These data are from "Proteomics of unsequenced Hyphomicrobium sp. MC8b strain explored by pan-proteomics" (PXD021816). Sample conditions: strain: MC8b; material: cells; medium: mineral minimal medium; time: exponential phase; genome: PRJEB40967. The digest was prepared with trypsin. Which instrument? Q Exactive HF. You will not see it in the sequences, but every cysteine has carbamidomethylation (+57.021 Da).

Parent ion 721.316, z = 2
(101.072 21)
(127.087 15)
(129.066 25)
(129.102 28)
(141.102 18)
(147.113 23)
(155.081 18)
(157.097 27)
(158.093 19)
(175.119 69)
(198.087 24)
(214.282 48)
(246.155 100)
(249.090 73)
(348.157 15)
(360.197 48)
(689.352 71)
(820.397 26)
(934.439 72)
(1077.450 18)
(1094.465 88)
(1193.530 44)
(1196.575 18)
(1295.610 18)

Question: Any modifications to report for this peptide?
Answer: Yes (oxidation on M1).

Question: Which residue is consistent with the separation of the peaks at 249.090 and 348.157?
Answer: gap=99.067; residue=valine (V); residue mass=99.068

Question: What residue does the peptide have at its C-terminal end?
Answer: Arginine, written R.

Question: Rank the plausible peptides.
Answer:
1) M[Oxidation]TVCNMSIEGGAR	99%

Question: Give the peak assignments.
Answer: 246.155 y2 | 1094.465 y10 | 249.090 b2 | 934.439 y9 | 689.352 y7 | 175.119 y1 | 360.197 y4 | 1193.530 y11 | 820.397 y8 | 129.066 internal-GA | 101.072 internal-GA-CO | 158.093 y1-NH3 | 1077.450 y10-NH3 | 348.157 b3

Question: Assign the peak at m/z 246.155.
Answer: m/z 246.155 is y2: the last 2 residues (AR), charge 1+.